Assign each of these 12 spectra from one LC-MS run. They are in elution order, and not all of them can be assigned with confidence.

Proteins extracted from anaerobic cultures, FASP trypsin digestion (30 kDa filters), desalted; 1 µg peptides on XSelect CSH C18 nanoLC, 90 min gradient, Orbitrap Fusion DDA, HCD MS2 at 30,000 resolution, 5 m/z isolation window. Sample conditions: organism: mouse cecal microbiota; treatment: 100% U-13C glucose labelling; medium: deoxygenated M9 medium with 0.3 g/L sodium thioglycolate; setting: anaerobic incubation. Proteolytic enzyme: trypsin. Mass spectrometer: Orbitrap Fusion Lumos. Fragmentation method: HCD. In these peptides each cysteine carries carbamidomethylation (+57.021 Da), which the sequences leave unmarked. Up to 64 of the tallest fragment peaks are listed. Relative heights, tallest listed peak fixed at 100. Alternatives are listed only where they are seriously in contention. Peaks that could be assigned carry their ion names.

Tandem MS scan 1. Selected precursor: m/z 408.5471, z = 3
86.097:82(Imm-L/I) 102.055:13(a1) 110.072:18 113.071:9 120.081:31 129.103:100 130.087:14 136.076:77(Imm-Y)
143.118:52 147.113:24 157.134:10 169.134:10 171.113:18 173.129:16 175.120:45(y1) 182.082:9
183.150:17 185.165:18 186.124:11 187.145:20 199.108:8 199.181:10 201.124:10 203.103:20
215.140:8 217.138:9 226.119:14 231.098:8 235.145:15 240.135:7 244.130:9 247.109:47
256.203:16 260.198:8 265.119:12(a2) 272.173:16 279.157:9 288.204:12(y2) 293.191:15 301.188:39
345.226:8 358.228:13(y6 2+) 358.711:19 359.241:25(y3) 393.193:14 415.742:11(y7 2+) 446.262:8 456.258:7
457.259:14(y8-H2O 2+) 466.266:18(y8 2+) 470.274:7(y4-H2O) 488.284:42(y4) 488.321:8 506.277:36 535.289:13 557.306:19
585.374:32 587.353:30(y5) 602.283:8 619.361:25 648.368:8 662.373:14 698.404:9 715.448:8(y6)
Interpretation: EYTDKVEAIR
Chance of being right: 0.99
Monoisotopic mass: 1222.6194 Da; Bonds covered: 8 of 9; Residues the ladder does not order: E1-Y2

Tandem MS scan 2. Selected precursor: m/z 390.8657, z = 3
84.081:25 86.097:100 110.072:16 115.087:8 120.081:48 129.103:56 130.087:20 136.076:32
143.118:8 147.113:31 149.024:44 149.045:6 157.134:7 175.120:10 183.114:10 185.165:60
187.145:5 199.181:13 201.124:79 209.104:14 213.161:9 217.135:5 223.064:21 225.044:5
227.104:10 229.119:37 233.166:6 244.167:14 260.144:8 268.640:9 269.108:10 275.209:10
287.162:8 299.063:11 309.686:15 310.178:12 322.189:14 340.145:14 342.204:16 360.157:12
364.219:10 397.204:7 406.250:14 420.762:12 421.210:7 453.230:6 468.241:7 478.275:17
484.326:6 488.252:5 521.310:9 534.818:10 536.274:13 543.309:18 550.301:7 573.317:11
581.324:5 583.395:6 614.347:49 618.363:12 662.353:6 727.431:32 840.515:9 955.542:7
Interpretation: unidentified
Part of the spectrum fits: VLDLIAHMKK (3+), giving y1 147.11, b2 213.16, y2 275.21, y3 406.25, y4 543.31, y5 614.35, y6 727.43, y7 840.52, y8 955.54

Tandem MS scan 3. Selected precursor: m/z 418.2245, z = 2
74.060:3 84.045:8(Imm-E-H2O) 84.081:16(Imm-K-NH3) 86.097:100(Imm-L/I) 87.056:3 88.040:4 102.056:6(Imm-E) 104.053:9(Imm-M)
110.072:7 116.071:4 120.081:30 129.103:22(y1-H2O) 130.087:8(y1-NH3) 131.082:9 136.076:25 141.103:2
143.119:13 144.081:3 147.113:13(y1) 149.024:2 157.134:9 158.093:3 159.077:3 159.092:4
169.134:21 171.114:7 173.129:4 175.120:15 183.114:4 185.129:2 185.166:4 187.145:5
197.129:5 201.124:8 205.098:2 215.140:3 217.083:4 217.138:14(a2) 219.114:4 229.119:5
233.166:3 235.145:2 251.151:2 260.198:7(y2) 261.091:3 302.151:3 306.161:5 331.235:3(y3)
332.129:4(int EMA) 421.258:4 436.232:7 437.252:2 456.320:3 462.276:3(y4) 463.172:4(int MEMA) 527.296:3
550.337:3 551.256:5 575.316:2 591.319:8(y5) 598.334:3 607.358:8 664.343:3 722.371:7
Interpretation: LMEMAIK
Chance of being right: 0.95
Monoisotopic mass: 834.4343 Da; Bonds covered: 5 of 6; Residues the ladder does not order: L1-M2

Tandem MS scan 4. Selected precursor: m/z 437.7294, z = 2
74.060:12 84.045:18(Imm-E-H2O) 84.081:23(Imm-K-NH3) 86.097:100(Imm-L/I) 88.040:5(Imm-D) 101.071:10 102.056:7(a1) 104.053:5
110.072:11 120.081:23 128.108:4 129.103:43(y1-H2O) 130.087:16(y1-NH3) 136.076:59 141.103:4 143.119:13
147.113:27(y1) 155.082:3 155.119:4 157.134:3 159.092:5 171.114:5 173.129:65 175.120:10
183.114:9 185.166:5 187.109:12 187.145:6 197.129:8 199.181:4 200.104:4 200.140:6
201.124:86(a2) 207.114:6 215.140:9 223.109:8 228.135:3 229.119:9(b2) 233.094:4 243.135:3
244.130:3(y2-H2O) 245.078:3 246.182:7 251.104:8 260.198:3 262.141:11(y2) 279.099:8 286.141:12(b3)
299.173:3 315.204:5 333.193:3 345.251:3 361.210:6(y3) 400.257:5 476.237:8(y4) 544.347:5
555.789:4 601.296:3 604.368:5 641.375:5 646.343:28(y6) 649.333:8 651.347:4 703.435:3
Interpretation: EVGLDVDK
Chance of being right: 0.90
Monoisotopic mass: 873.4444 Da; Bonds covered: 6 of 7; Residues the ladder does not order: E1-V2

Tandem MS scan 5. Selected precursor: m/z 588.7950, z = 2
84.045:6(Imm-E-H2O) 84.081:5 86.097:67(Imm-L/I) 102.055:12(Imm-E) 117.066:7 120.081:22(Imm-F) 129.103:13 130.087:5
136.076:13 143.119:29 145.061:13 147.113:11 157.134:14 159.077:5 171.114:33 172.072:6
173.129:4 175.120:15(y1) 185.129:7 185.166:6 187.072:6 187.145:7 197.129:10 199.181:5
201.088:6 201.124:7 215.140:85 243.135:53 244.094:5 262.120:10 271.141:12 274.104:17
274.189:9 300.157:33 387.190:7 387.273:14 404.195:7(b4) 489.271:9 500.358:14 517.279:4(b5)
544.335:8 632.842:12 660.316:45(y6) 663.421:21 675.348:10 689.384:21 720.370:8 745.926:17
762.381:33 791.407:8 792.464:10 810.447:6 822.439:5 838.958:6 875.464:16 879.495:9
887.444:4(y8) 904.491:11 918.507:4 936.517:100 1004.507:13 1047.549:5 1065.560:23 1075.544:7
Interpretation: AAFNIPAGEMR
Chance of being right: 0.60
Probably mixed in: VAEISWDQVK (2+), giving y1 147.11, b2 171.11, b3 300.16, y4 489.27, y5 675.35, y6 762.38, y7 875.46, y8 1004.51, y9 1075.54

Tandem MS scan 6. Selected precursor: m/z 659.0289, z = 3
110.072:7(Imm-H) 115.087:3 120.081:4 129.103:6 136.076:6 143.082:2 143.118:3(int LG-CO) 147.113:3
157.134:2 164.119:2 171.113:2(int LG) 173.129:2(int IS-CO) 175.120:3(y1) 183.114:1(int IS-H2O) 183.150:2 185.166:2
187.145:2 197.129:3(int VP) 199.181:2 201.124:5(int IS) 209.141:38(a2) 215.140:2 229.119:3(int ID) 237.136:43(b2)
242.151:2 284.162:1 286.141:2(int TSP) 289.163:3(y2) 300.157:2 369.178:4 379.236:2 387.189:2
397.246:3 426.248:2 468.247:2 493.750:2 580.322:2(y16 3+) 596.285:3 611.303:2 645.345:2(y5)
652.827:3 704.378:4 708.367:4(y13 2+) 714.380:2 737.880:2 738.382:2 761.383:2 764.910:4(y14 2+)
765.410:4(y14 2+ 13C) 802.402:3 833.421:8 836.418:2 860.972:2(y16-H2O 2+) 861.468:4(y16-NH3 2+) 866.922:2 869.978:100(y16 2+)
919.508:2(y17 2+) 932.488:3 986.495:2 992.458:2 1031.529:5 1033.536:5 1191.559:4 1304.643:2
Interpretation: HVPILGTSPISIDRAENR
Chance of being right: 0.85
Monoisotopic mass: 1974.0647 Da; Bonds covered: 7 of 17; Residues the ladder does not order: P3-I4, G6-D13, R14-E16

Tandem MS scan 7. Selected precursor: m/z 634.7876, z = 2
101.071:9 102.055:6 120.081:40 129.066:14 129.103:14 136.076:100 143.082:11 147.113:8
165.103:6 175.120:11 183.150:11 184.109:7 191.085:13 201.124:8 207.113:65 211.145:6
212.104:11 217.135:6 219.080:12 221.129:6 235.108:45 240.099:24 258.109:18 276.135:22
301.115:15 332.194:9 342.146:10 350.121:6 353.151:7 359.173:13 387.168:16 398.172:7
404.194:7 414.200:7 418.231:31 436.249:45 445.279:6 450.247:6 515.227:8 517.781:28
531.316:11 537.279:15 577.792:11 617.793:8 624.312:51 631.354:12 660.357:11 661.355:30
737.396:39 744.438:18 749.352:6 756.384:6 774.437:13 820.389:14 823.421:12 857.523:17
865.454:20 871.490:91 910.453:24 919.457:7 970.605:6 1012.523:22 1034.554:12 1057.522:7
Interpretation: no reliable match
Part of the spectrum fits: NPFSYELPSSK (2+), giving y1 147.11, b2 212.10, b3 359.17, y4 418.23, y5 531.32, y6 660.36, y7 823.42, y8 910.45, y9 1057.52

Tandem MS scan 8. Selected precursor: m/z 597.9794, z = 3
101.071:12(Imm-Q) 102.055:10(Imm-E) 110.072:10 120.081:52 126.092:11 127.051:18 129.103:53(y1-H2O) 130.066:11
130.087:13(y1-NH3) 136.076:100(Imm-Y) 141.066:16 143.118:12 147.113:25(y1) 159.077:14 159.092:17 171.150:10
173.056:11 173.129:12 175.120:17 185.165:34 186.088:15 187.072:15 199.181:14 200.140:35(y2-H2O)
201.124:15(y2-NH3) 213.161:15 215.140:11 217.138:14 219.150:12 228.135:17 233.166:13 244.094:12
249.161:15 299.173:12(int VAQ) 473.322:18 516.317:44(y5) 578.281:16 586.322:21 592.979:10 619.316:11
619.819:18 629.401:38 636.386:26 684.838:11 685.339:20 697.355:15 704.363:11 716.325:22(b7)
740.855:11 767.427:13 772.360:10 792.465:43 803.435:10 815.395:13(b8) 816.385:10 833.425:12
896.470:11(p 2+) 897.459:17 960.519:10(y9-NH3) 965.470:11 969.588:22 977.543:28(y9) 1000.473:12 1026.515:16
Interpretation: AEDGKQSVAQYVAQVAK
Chance of being right: 0.75

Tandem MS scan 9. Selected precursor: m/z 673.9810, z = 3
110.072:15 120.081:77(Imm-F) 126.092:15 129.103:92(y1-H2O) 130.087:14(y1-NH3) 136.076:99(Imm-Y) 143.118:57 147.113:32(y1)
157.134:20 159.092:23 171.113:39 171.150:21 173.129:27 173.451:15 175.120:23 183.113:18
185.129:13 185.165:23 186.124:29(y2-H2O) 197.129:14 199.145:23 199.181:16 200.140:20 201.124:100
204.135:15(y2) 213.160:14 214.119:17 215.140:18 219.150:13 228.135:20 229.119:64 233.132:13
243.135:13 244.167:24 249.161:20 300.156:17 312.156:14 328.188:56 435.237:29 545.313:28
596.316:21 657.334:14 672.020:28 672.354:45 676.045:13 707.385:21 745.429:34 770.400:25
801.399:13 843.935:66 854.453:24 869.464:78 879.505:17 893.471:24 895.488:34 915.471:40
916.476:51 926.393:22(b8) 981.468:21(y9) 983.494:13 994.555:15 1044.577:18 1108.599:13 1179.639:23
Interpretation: FDFKDGSELGNNTYDLGK
Chance of being right: 0.60

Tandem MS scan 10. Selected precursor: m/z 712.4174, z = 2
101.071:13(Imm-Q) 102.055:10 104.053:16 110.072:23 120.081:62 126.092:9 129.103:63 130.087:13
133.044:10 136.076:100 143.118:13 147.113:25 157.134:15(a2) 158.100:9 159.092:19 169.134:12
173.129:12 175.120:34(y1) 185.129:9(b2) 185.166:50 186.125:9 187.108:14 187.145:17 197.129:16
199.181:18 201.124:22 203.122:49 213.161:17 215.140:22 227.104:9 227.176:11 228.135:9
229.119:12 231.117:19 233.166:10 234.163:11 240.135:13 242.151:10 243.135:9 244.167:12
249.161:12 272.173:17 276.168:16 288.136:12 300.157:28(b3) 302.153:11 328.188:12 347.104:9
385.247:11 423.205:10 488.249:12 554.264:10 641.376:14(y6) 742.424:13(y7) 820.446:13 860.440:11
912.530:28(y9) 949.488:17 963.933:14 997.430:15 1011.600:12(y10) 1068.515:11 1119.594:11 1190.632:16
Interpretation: IADIVGLTPVAAQR
Chance of being right: 0.90
Monoisotopic mass: 1422.8195 Da; Bonds covered: 7 of 13; Residues the ladder does not order: I1-A2, G6-L7, P9-Q13

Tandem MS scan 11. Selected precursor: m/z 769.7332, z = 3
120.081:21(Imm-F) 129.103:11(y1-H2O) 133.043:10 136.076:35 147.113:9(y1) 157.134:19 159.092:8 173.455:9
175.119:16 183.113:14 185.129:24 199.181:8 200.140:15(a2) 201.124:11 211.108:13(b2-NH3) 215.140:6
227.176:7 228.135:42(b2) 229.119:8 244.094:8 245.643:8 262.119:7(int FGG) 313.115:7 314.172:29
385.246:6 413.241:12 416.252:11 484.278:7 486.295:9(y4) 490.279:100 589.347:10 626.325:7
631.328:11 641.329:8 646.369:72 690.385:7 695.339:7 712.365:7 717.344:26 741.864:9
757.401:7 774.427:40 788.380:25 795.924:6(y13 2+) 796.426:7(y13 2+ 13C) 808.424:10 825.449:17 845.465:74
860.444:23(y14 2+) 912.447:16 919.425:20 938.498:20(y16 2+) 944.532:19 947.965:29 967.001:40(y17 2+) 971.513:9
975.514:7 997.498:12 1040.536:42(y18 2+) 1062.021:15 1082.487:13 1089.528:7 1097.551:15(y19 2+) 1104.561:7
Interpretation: LNFGGVEETVITREEFPLEK
Chance of being right: 0.90
Monoisotopic mass: 2306.1794 Da; Bonds covered: 8 of 19; Residues the ladder does not order: G5-V6, E8-F16, P17-E19

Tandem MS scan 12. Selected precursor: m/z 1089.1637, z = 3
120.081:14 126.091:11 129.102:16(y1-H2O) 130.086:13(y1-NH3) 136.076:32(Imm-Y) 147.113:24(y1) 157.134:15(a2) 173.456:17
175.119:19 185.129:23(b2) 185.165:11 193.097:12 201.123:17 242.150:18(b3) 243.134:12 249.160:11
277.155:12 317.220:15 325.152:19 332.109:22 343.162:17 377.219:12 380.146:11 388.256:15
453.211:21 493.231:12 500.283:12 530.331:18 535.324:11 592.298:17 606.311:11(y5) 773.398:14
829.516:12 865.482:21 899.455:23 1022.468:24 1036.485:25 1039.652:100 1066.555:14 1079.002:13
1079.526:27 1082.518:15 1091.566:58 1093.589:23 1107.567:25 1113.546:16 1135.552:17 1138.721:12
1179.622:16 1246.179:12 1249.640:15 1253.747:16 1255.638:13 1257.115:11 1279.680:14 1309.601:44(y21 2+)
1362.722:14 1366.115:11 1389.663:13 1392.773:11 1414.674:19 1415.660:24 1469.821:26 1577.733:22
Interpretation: LAGYDQPECYIYEIACWQSIAQKDESK
Chance of being right: 0.60